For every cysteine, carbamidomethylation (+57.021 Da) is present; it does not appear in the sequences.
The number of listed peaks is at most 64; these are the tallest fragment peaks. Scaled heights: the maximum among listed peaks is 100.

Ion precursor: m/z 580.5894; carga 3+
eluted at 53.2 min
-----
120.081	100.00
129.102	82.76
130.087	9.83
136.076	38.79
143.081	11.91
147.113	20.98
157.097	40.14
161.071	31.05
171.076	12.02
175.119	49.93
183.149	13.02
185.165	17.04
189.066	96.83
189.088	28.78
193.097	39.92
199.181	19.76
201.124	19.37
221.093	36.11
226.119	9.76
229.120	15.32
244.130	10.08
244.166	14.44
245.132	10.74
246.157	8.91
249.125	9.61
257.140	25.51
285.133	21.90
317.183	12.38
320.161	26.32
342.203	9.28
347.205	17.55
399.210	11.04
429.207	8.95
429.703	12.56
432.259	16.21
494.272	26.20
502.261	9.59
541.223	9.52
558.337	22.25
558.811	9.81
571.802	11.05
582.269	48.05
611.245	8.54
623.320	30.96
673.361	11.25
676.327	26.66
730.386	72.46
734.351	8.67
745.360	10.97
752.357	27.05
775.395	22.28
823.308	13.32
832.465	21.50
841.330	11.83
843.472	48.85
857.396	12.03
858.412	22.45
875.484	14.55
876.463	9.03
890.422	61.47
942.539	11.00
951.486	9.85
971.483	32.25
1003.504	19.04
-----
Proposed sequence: SEHQEETFEEFTAR [0.99]
Modified residues: none
Calculated monoisotopic mass: 1738.7435 Da
Explained intensity: 22%
Backbone bonds with an ion: 8 of 13
Neutral mass: 1738.746 Da
Ion assignments: F immonium (120.081), y1+ (175.119), a2+ (189.088), y2+ (246.157), int(FTA) (320.161), y3+ (347.205), y4+ (494.272), b5+ (611.245), y5+ (623.320), y6-H2O+ (734.351), y6+ (752.357), b7+ (841.330)

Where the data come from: Sample source (organism): Sporothrix sp. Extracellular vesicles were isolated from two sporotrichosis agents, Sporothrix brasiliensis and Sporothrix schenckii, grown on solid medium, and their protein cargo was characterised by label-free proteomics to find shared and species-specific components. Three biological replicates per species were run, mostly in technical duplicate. EVs lyophilized, bead-lysed in 8 M urea, reduced (DTT), alkylated (iodoacetamide), trypsin-digested, stage-tip desalted; nanoLC C18 90-min gradient on Orbitrap Exploris 480, DDA with HCD. Proteins were cut into peptides with trypsin. Acquisition details: instrument Orbitrap Exploris 480, fragmentation HCD.